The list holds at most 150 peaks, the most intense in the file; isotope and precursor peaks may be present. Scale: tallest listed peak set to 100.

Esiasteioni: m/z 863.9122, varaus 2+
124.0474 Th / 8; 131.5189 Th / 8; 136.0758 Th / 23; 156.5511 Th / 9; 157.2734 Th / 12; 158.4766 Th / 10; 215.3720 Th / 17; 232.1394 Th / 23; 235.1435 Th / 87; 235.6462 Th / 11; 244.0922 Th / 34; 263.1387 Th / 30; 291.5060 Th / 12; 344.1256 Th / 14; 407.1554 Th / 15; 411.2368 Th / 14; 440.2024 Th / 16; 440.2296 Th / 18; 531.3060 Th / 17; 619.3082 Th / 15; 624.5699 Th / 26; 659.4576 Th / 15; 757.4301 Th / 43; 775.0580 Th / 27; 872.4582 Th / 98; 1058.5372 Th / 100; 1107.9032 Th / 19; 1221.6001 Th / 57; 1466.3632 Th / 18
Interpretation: YVDQYWDNLNALGR
Estimated probability: 0.90
Modified residues: none
Chemical formula: C78H111N21O24
Precursor mass error: -0.7 ppm
Bonds covered: 6 of 13
Measured neutral mass: 1725.810 Da
Annotated peaks:
mz,ion
1058.54,y9
872.46,y8
235.14,a2
1221.60,y10
757.43,y7
244.09,DQ internal
263.14,b2
136.08,imm. Y
232.14,y2
407.16,DQY internal

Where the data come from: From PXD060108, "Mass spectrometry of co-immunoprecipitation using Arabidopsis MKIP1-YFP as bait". The sample was taken from Arabidopsis thaliana. Co-immunoprecipitation with anti-YFP beads coupled to shotgun proteomics was used to identify proteins bound to the plastid protein MKIP1 in Arabidopsis lines expressing MKIP1-YFP, with untransformed wild-type (Col-0) plants as controls. Three independent experiments with multiple replicate plants were analysed separately. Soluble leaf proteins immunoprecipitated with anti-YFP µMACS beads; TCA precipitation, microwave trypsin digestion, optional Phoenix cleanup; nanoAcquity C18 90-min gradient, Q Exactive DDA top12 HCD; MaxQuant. Conditions of this sample: strain: Col-0; extract: anti-YFP co-immunoprecipitate. Enzymatic digestion was performed using trypsin. The measurements were made on Q Exactive. Fragments with a clear isotope pattern were recalculated as singly charged ions.